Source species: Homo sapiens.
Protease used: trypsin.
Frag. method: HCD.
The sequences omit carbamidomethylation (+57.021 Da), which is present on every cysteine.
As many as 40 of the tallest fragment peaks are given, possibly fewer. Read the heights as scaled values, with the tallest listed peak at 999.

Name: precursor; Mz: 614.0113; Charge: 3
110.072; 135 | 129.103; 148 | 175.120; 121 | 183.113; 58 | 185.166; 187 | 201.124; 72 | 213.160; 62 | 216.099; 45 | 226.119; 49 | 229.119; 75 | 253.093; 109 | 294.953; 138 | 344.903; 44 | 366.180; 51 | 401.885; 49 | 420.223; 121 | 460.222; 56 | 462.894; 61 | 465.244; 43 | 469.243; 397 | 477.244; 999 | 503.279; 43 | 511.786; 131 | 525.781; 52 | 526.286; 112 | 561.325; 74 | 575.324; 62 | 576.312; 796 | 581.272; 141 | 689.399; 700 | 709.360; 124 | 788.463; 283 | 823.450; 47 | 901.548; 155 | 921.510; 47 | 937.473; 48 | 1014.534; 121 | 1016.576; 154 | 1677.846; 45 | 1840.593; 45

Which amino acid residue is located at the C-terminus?
Arginine, written R.

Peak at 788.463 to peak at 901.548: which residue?
Gap of 113.085 observed, consistent with residue mass 113.084 for leucine or isoleucine (L/I).

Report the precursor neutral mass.
The expression (m/z − 1.00728) × 3 evaluates to 1839.012 Da.

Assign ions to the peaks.
y1 = 175.120, y4 = 420.223, y5 = 477.244, y6 = 576.312, y7 = 689.399, y8 = 788.463, y9 = 901.548, y10 = 1016.576, y5-NH3 = 460.222, IV-CO internal = 185.166, DI-CO internal = 201.124, IV internal = 213.160, DI internal = 229.119, HD internal = 253.093, IHD internal = 366.180, HDIV internal = 465.244, imm. H = 110.072

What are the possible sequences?
MDKAKIHDIVLVGGSTR - near certain

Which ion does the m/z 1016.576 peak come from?
m/z 1016.576, ion y10, the last 10 residues (DIVLVGGSTR), charge 1+.